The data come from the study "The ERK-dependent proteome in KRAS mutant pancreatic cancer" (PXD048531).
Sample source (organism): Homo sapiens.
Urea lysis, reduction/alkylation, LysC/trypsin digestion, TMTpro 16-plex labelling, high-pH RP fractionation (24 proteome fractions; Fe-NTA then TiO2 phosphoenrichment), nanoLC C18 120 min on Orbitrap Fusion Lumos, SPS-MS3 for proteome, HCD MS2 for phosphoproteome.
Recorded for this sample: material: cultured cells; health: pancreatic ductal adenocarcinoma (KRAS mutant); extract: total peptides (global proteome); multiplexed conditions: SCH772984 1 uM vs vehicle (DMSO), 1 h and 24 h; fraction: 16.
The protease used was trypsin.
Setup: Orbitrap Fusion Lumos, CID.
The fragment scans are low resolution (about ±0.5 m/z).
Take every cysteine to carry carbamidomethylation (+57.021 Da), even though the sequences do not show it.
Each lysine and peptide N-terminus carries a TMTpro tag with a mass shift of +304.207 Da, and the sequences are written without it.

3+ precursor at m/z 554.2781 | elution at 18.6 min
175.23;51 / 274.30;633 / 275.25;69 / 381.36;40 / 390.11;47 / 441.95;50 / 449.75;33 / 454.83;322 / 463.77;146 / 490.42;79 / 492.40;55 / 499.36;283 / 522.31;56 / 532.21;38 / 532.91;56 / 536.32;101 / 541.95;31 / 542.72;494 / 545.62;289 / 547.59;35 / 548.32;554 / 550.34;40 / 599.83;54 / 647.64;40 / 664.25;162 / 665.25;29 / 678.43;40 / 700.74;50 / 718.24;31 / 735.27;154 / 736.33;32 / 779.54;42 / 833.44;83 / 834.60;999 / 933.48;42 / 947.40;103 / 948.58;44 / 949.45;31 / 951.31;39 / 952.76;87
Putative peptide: TSGQTFANSNSSR - 0.99
Mods: only the fixed ones | Elemental formula: C61[13C]7H110N20[15N]2O26 | Precursor mass error: -0.7 ppm | Intensity explained: 38% | From protein: Kinesin-like protein KIF2C (KIF2C, Q99661) | Residues: 457-469 | Species: Homo sapiens | Residues whose order the peaks leave open: T1-Q4, N8-S9, N10-R13
Annotation:
* 441.95 = y8++
* 454.83 = b6-H2O++
* 463.77 = b6++
* 490.42 = b7-H2O++
* 492.40 = y9++
* 499.36 = b7++
* 522.31 = a3
* 548.32 = p-H2O+++
* 599.83 = b9++
* 664.25 = y6
* 665.25 = y6 iso1
* 678.43 = b4
* 718.24 = y7-NH3
* 735.27 = y7
* 736.33 = y7 iso1
* 779.54 = b5